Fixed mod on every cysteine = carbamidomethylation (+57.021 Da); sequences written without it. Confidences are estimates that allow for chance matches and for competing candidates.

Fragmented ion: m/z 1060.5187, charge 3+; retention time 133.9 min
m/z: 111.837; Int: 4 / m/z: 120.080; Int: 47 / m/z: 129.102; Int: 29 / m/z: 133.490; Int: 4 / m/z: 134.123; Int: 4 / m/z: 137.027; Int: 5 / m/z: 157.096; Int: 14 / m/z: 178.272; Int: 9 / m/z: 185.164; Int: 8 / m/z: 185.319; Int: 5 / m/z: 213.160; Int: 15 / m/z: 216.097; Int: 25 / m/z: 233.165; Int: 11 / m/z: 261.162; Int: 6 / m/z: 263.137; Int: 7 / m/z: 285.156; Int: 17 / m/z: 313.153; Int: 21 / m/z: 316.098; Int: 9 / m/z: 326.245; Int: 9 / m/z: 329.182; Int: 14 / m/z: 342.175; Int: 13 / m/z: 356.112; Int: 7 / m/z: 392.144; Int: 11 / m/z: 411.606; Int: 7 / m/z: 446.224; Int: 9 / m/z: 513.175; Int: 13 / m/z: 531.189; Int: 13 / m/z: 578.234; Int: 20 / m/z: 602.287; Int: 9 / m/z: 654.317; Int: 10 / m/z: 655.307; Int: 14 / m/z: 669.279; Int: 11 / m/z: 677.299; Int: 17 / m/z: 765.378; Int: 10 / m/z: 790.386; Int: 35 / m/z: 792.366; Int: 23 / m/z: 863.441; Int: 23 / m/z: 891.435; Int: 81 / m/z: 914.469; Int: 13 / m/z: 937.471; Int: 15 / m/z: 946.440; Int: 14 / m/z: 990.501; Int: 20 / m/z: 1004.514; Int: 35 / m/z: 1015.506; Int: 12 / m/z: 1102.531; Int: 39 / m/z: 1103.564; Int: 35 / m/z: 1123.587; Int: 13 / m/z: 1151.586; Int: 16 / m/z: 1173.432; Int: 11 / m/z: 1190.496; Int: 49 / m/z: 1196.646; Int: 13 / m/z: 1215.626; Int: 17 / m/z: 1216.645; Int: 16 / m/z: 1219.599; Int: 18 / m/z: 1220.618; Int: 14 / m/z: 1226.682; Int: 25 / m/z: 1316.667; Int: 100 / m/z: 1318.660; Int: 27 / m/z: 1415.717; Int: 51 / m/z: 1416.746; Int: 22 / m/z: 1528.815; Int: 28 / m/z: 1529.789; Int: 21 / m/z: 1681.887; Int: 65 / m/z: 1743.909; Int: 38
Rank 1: GVQGM(ox)NTLEEDFVSQLVTLSTHDHVLFF - 0.99
Modified residues: oxidation on M5
Calculated monoisotopic mass: 3178.5281 Da
Mass error: +1.9 ppm
Matched intensity: 42%
Cleavages seen: 14 of 27
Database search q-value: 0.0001
Termini: one end was not made by the enzyme
Peaks accounted for:
m/z: 111.837; Int: 4 "unassigned" / m/z: 120.080; Int: 47 "imm(F)" / m/z: 129.102; Int: 29 "a2" / m/z: 133.490; Int: 4 "unassigned" / m/z: 134.123; Int: 4 "unassigned" / m/z: 137.027; Int: 5 "unassigned" / m/z: 157.096; Int: 14 "b2" / m/z: 178.272; Int: 9 "unassigned" / m/z: 185.164; Int: 8 "unassigned" / m/z: 185.319; Int: 5 "unassigned" / m/z: 213.160; Int: 15 "unassigned" / m/z: 216.097; Int: 25 "unassigned" / m/z: 233.165; Int: 11 "unassigned" / m/z: 261.162; Int: 6 "unassigned" / m/z: 263.137; Int: 7 "unassigned" / m/z: 285.156; Int: 17 "b3" / m/z: 313.153; Int: 21 "y2" / m/z: 316.098; Int: 9 "unassigned" / m/z: 326.245; Int: 9 "unassigned" / m/z: 329.182; Int: 14 "int. NTL" / m/z: 342.175; Int: 13 "b4" / m/z: 356.112; Int: 7 "unassigned" / m/z: 392.144; Int: 11 "int. EDF" / m/z: 411.606; Int: 7 "unassigned" / m/z: 446.224; Int: 9 "unassigned" / m/z: 513.175; Int: 13 "unassigned" / m/z: 531.189; Int: 13 "unassigned" / m/z: 578.234; Int: 20 "unassigned" / m/z: 602.287; Int: 9 "unassigned" / m/z: 654.317; Int: 10 "unassigned" / m/z: 655.307; Int: 14 "unassigned" / m/z: 669.279; Int: 11 "unassigned" / m/z: 677.299; Int: 17 "unassigned" / m/z: 765.378; Int: 10 "unassigned" / m/z: 790.386; Int: 35 "unassigned" / m/z: 792.366; Int: 23 "unassigned" / m/z: 863.441; Int: 23 "y15-18(2+)" / m/z: 891.435; Int: 81 "unassigned" / m/z: 914.469; Int: 13 "y7" / m/z: 937.471; Int: 15 "unassigned" / m/z: 946.440; Int: 14 "b9" / m/z: 990.501; Int: 20 "unassigned" / m/z: 1004.514; Int: 35 "unassigned" / m/z: 1015.506; Int: 12 "y8" / m/z: 1102.531; Int: 39 "y9" / m/z: 1103.564; Int: 35 "unassigned" / m/z: 1123.587; Int: 13 "unassigned" / m/z: 1151.586; Int: 16 "unassigned" / m/z: 1173.432; Int: 11 "unassigned" / m/z: 1190.496; Int: 49 "b11" / m/z: 1196.646; Int: 13 "unassigned" / m/z: 1215.626; Int: 17 "y10" / m/z: 1216.645; Int: 16 "unassigned" / m/z: 1219.599; Int: 18 "unassigned" / m/z: 1220.618; Int: 14 "unassigned" / m/z: 1226.682; Int: 25 "unassigned" / m/z: 1316.667; Int: 100 "y11" / m/z: 1318.660; Int: 27 "unassigned" / m/z: 1415.717; Int: 51 "y12" / m/z: 1416.746; Int: 22 "unassigned" / m/z: 1528.815; Int: 28 "y13" / m/z: 1529.789; Int: 21 "unassigned" / m/z: 1681.887; Int: 65 "unassigned" / m/z: 1743.909; Int: 38 "y15"

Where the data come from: Sample: Staphylococcus aureus. Digest: trypsin. Acquisition instrument: Orbitrap Fusion Lumos.